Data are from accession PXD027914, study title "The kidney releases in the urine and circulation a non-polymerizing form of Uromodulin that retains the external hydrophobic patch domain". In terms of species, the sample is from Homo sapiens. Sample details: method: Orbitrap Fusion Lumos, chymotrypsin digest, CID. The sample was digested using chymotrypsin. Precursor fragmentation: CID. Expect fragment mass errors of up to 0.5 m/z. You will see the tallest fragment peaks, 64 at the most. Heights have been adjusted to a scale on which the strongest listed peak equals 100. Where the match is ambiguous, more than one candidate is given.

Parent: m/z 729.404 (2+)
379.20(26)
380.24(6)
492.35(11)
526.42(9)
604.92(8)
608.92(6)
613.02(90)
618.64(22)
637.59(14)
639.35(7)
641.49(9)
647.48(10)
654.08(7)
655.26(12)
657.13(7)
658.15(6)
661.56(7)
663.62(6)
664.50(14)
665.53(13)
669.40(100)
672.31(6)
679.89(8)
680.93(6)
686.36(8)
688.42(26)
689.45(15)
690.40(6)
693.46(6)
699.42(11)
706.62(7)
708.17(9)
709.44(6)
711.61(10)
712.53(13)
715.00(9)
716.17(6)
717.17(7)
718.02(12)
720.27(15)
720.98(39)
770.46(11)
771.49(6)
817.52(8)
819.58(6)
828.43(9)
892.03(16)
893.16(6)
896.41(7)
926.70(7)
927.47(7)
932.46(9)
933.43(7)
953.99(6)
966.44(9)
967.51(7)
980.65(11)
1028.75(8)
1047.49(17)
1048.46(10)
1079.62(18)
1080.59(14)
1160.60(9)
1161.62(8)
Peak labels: {"y3": 379.20, "y3 isotope": 380.24, "y4": 492.35, "b5": 526.42, "y11^2": 637.59, "b6": 641.49, "y6": 688.42, "y6 isotope": 689.45, "precursor-H2O^2": 720.27, "b7": 770.46, "b7 isotope": 771.49, "y7": 817.52, "y8": 932.46, "y8 isotope": 933.43, "b9": 966.44, "y9": 1047.49, "y9 isotope": 1048.46, "b10": 1079.62, "b10 isotope": 1080.59, "y10": 1160.60, "y10 isotope": 1161.62}
Candidate: LAILDDEPVIRGF
Est. probability: 99%
PTMs: none
Molecular formula: C67H108N16O20
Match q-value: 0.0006
Termini: one end was not made by the enzyme